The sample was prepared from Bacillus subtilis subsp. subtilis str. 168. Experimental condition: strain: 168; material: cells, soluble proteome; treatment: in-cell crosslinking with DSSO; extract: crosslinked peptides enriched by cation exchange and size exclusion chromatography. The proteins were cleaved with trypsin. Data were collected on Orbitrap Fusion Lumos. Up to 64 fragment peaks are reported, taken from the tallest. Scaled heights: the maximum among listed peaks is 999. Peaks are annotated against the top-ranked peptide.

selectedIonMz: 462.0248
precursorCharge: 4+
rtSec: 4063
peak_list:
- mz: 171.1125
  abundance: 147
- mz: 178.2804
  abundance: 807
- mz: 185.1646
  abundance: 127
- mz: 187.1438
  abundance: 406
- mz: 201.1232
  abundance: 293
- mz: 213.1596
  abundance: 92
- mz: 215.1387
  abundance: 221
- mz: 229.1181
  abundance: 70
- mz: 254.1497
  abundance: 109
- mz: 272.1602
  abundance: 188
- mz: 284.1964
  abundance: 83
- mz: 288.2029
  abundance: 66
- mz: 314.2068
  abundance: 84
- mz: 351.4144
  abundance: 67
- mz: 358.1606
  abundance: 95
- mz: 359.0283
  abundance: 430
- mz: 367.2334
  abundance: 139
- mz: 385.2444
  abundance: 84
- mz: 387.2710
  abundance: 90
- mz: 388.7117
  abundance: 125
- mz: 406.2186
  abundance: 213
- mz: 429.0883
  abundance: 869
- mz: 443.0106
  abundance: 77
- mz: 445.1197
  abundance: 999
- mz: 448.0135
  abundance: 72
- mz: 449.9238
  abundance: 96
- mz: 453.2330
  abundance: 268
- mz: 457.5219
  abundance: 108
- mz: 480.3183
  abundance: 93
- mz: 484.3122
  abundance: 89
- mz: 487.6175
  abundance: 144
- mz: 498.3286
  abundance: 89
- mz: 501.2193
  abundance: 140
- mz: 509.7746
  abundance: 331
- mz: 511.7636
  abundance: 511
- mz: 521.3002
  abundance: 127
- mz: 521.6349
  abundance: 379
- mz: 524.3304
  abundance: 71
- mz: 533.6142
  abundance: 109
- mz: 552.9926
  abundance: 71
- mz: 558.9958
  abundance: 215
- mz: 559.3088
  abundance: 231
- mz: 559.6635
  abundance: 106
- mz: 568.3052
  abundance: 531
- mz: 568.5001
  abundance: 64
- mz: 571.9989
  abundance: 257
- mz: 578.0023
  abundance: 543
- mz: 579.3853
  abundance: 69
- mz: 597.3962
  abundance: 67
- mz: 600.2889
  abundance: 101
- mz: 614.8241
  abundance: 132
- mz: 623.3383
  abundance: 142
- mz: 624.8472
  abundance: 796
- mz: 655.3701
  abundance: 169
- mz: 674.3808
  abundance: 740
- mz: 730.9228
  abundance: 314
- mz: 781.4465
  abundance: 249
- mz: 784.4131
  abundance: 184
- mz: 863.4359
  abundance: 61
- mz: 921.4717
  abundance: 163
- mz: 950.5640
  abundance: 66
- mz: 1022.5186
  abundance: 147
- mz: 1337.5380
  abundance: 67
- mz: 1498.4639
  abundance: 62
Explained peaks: b2 = 171.1125 | internal-IV-CO = 185.1646 | internal-LT-CO = 187.1438 | internal-IV = 213.1596 | internal-LT = 215.1387 | internal-GLT-H2O = 254.1497 | internal-GLT = 272.1602 | b3 = 284.1964 | y2 = 288.2029 | internal-TIV = 314.2068 | b4-H2O = 367.2334 | b4 = 385.2444 | y3 = 387.2710 | y11+++ = 449.9238 | precursor-H2O++++ = 457.5219 | b5-H2O = 480.3183 | y12+++ = 487.6175 | b5 = 498.3286 | y8++ = 511.7636 | y13+++ = 521.3002 | y4 = 524.3304 | y14+++ = 558.9958 | y9++ = 568.3052 | y15+++ = 578.0023 | b6-H2O = 579.3853 | b6 = 597.3962 | y10++ = 624.8472 | y5 = 655.3701 | y11++ = 674.3808 | y12++ = 730.9228 | y13++ = 781.4465 | y6 = 784.4131 | y7 = 921.4717 | y8 = 1022.5186
Candidate sequences:
- LGLTIVLITHEMHVIR	almost certain
Error: -0.3 ppm
Matched intensity: 52%
Bond coverage: 14 of 15
Source protein: Methionine import ATP-binding protein MetN (metN, O32169)
Location: 190-205
Species: Bacillus subtilis
Neutral mass: 1844.070 Da
Residues the ladder does not order: I15-R16